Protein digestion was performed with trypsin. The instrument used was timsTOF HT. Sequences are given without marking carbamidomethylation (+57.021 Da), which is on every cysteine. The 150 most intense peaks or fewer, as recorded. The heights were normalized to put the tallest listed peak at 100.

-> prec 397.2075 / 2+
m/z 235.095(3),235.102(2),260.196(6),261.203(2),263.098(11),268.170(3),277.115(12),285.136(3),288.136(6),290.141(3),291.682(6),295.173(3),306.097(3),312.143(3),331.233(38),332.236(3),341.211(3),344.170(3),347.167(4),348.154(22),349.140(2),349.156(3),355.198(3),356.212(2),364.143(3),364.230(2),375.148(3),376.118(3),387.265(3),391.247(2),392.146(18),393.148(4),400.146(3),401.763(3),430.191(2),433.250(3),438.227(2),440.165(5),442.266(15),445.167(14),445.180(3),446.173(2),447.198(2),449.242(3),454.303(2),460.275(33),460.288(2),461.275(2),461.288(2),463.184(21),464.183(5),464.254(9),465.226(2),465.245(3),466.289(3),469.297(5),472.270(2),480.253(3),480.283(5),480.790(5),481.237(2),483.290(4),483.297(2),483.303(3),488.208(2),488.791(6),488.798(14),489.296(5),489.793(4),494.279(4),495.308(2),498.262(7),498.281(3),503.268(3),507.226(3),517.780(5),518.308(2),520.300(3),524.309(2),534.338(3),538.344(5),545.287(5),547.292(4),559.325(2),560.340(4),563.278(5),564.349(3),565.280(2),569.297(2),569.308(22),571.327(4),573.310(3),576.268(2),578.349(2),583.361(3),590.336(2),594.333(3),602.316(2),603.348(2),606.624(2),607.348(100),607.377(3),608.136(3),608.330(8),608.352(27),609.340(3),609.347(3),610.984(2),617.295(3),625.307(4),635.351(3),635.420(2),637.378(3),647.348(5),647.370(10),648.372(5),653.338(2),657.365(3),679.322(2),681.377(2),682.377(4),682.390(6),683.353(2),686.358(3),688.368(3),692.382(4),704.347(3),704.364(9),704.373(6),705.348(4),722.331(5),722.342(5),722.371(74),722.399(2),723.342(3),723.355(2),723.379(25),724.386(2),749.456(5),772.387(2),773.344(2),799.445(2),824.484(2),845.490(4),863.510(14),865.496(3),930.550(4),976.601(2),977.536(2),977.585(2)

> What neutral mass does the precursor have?
792.400 Da, obtained as 2 × (m/z − 1.00728).

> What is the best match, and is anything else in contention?
1) ADFEAIK: almost certain

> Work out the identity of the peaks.
260.20 y2, 277.12 internal FE, 295.17 y5-H2O²⁺, 331.23 y3, 332.24 y3 M+1, 348.15 internal FEA, 349.16 internal FEA M+1, 392.15 internal DFE, 393.15 internal DFE M+1, 442.27 y4-H2O, 445.17 b4-H2O, 446.17 b4-H2O M+1, 460.28 y4, 461.28 y4 M+1, 463.18 b4, 607.35 y5, 704.36 y6-H2O, 705.35 y6-NH3, 722.37 y6

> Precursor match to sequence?
Compared with the calculated m/z (397.2082), the error amounts to -1.7 ppm.

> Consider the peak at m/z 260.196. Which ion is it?
The m/z 260.196 peak is y2, meaning the last 2 residues (IK), charge 1+.

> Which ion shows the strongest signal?
The peak at m/z 607.348 is the ion y5, which here means the last 5 residues (FEAIK), charge 1+.